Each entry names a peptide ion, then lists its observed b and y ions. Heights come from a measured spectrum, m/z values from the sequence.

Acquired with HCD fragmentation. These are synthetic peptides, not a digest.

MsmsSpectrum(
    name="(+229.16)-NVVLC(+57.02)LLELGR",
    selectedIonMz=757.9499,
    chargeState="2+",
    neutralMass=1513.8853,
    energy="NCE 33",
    peak_list=[(175.119, 440, "y1+"), (232.140, 140, "y2+"), (344.213, 899, "b1+"), (345.224, 999, "y3+"), (443.282, 929, "b2+"), (474.267, 140, "y4+"), (542.350, 829, "b3+"), (586.347, 30, "y10++"), (587.351, 130, "y5+"), (655.434, 410, "b4+"), (700.435, 140, "y6+"), (815.465, 410, "b5+"), (860.466, 290, "y7+"), (928.549, 490, "b6+"), (973.550, 509, "y8+"), (1041.633, 240, "b7+"), (1072.618, 569, "y9+"), (1170.675, 420, "b8+"), (1171.687, 490, "y10+"), (1283.760, 60, "b9+"), (1340.781, 70, "b10+")]
)

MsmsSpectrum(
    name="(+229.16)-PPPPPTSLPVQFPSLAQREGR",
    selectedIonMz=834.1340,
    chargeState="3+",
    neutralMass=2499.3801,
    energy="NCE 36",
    peak_list=[(175.119, 170, "y1+"), (232.140, 220, "y2+"), (327.223, 120, "b1+"), (361.183, 50, "y3+"), (415.236, 30, "y7++"), (424.276, 70, "b2+"), (507.278, 190, "y9++"), (521.328, 40, "b3+"), (580.812, 90, "y10++"), (618.381, 10, "b4+"), (644.841, 50, "y11++"), (645.343, 50, "y5+"), (694.376, 20, "y12++"), (716.380, 30, "y6+"), (742.902, 260, "y13++"), (799.444, 70, "y14++"), (816.482, 80, "b6+"), (829.464, 50, "y7+"), (842.960, 30, "y15++"), (903.514, 300, "b7+"), (916.496, 40, "y8+"), (942.010, 130, "y17++"), (990.537, 420, "y18++"), (1013.549, 310, "y9+"), (1016.598, 500, "b8+"), (1039.063, 659, "y19++"), (1070.609, 30, "b18++"), (1087.589, 999, "y20++"), (1135.131, 100, "b19++"), (1160.617, 140, "y10+"), (1163.641, 150, "b20++"), (1212.719, 80, "b10+"), (1288.676, 80, "y11+"), (1340.778, 30, "b11+"), (1387.744, 30, "y12+"), (1484.797, 120, "y13+"), (1980.066, 20, "y18+")]
)

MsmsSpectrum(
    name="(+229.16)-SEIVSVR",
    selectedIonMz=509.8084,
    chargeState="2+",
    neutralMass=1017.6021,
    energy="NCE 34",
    peak_list=[(175.119, 999, "y1+"), (274.187, 90, "y2+"), (317.202, 110, "b1+"), (361.219, 60, "y3+"), (446.245, 410, "b2+"), (460.288, 80, "y4+"), (559.329, 599, "b3+"), (573.372, 290, "y5+"), (658.397, 599, "b4+"), (702.414, 130, "y6+"), (745.429, 789, "b5+"), (844.498, 200, "b6+")]
)

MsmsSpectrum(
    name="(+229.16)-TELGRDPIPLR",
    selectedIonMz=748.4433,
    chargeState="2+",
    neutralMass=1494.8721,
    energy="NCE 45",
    peak_list=[(175.119, 699, "y1+"), (288.203, 40, "y2+"), (331.218, 140, "b1+"), (385.256, 290, "y3+"), (393.737, 30, "b5++"), (451.251, 110, "b6++"), (460.260, 300, "b2+"), (498.340, 20, "y4+"), (499.777, 20, "b7++"), (556.319, 20, "b8++"), (573.345, 140, "b3+"), (595.393, 999, "y5+"), (604.845, 10, "b9++"), (630.366, 110, "b4+"), (710.420, 20, "y6+"), (786.467, 100, "b5+"), (901.494, 150, "b6+"), (1111.631, 10, "b8+")]
)

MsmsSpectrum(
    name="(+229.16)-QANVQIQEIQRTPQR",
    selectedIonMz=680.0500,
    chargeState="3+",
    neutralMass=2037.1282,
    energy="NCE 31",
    peak_list=[(175.119, 500, "y1+"), (770.436, 999, "b5+"), (840.961, 500, "y14++"), (932.516, 999, "b14++")]
)

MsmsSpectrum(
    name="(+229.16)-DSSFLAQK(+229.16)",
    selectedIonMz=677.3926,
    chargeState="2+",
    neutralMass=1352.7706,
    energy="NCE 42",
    peak_list=[(345.197, 999, "b1+"), (376.276, 839, "y1+"), (432.229, 400, "b2+"), (504.334, 460, "y2+"), (519.261, 729, "b3+"), (575.371, 569, "y3+"), (666.330, 809, "b4+"), (688.456, 200, "y4+"), (779.414, 569, "b5+"), (835.524, 70, "y5+"), (850.451, 320, "b6+"), (922.556, 50, "y6+"), (978.509, 110, "b7+"), (1009.588, 100, "y7+")]
)

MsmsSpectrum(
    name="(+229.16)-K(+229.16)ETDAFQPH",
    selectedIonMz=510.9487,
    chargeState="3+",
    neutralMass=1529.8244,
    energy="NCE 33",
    peak_list=[(156.077, 390, "y1+"), (253.130, 739, "y2+"), (294.218, 20, "b1++"), (358.739, 50, "b2++"), (409.263, 20, "b3++"), (466.776, 569, "b4++"), (502.295, 849, "b5++"), (575.829, 829, "b6++"), (599.294, 20, "y5+"), (639.858, 999, "b7++"), (932.545, 10, "b4+"), (1003.582, 20, "b5+"), (1150.651, 40, "b6+")]
)

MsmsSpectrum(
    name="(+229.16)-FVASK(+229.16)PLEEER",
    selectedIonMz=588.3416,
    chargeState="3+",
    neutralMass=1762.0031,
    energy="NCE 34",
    peak_list=[(175.119, 999, "y1+"), (304.162, 999, "y2+"), (377.239, 559, "b1+"), (433.204, 280, "y3+"), (476.307, 400, "b2+"), (496.321, 849, "b5++"), (544.847, 30, "b6++"), (547.344, 270, "b3+"), (562.247, 90, "y4+"), (565.324, 70, "y7++"), (601.389, 230, "b7++"), (608.840, 130, "y8++"), (634.376, 170, "b4+"), (644.359, 280, "y9++"), (665.910, 440, "b8++"), (675.331, 70, "y5+"), (693.893, 330, "y10++"), (730.432, 450, "b9++"), (772.384, 579, "y6+"), (794.953, 280, "b10++"), (1216.673, 80, "y8+"), (1287.711, 100, "y9+"), (1386.779, 50, "y10+")]
)

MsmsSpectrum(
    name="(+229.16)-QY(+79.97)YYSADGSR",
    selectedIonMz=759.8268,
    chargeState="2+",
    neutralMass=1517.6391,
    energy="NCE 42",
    peak_list=[(175.119, 350, "y1+"), (262.151, 90, "y2+"), (319.172, 999, "y3+"), (358.229, 270, "b1+"), (434.199, 60, "y4+"), (505.237, 40, "y5+"), (581.216, 10, "y9++"), (592.269, 60, "y6+"), (601.258, 180, "b2+"), (755.332, 40, "y7+"), (764.322, 150, "b3+"), (918.395, 40, "y8+"), (927.385, 60, "b4+"), (1014.417, 30, "b5+"), (1161.425, 10, "y9+"), (1200.481, 40, "b7+"), (1344.535, 20, "b9+")]
)